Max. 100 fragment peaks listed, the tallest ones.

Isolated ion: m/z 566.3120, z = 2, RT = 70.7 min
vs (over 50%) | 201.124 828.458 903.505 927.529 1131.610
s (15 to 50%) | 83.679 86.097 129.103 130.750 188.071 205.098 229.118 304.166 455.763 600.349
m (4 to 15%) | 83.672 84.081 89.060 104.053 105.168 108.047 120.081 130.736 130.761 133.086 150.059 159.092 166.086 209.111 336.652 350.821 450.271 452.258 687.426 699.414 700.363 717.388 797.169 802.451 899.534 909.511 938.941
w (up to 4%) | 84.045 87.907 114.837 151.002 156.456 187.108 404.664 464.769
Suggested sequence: DLTDRVKVW
Estimated probability: 99%
Mods: none | Formula: C51H82N14O15 | Theoretical neutral mass: 1130.6084 Da | Mass error: +0.9 ppm | Intensity explained: 66% | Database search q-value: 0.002 | Protein match: Aquaporin-1 (AQP1, P29972) | Location: 237-245 | Residues whose order the peaks leave open: D1-L2, R5-V6
Matched peaks: 84.08 is imm(K-NH3), 86.10 is imm(L/I), 159.09 is imm(W), 201.12 is a2, 205.10 is y1, 229.12 is b2, 304.17 is y2, 452.26 is y7²⁺, 687.43 is y5, 700.36 is b6, 802.45 is y6, 828.46 is b7, 899.53 is a8, 903.51 is y7, 909.51 is b8-H2O, 927.53 is b8, 1131.61 is parent

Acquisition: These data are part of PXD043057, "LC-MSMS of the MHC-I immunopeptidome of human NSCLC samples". In terms of species, the sample is from Homo sapiens. Sample conditions: material: lung tumor tissue; clinical group: non-small cell lung carcinoma; extract: MHC class I immunoprecipitation (W6/32), eluted peptides. No protease digestion was performed before the peptides were measured. Instrument used: orbitrap.